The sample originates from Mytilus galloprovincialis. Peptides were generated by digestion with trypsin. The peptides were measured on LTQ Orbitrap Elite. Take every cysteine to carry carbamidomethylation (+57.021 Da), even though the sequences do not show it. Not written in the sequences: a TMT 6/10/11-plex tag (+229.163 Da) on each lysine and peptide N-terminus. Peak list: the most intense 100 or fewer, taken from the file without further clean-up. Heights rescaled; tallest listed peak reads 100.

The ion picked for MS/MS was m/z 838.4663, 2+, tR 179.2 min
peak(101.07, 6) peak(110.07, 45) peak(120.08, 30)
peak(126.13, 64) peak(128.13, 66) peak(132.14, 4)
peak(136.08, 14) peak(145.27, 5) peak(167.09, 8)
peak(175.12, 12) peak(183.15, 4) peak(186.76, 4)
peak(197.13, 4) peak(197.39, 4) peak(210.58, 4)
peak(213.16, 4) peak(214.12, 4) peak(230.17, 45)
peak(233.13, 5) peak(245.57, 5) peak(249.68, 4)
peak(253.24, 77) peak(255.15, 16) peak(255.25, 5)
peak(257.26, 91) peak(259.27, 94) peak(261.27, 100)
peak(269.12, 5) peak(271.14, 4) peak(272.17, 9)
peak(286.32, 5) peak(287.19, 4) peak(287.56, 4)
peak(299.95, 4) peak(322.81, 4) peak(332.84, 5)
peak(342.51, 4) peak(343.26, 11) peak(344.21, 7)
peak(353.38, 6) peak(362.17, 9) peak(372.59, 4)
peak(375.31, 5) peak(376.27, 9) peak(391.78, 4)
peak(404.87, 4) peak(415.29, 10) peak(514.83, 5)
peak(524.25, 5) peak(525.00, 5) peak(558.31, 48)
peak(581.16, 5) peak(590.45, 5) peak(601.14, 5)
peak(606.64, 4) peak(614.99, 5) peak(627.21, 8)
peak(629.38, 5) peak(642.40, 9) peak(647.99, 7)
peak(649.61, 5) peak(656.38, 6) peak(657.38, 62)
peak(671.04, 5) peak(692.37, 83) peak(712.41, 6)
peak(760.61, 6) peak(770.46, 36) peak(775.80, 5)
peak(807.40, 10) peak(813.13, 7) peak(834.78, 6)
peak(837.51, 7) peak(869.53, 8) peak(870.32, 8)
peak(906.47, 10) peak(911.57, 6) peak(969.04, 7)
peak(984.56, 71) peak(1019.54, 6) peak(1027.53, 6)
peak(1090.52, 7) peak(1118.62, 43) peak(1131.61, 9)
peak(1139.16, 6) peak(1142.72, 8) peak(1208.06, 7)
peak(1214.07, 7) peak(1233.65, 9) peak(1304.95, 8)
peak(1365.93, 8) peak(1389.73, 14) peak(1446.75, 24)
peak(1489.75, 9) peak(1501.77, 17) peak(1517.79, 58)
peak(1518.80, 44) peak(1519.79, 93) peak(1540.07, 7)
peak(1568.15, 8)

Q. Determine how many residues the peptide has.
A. The peptide has 14 residues.

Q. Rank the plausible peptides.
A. GGVDVIVDFVSSPR
Probability: 99%
Competing matches: n/a

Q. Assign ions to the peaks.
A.
| m/z | ion |
|---|---|
| 175.12 | y1 +R |
| 272.17 | y2 +P |
| 692.37 | y6 |
| 807.40 | y7 +D |
| 906.47 | y8 +V |
| 1019.54 | y9 +I |
| 1118.62 | y10 +V |
| 1233.65 | y11 +D |
| 1389.73 | y13 +GV |
| 287.19 | b1 +G |
| 344.21 | b2 +G |
| 558.31 | b4 +VD |
| 657.38 | b5 +V |
| 770.46 | b6 +I |
| 869.53 | b7 +V |
| 984.56 | b8 +D |
| 1131.61 | b9 +F |
| 255.15 | y2-NH3 |
| 415.29 | a3 |
| 629.38 | a5 |
| 362.17 | int VDF |
| 120.08 | immonium F |
| 230.17 | whole tag |
| 126.13 | tag reporter |
| 128.13 | tag reporter |

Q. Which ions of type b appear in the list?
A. b1, b2, b4, b5, b6, b7, b8 and b9.

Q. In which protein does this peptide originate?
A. Enoyl reductase (ER) domain-containing protein (MGAL_10B032861, A0A8B6GV50), residues 225 to 238.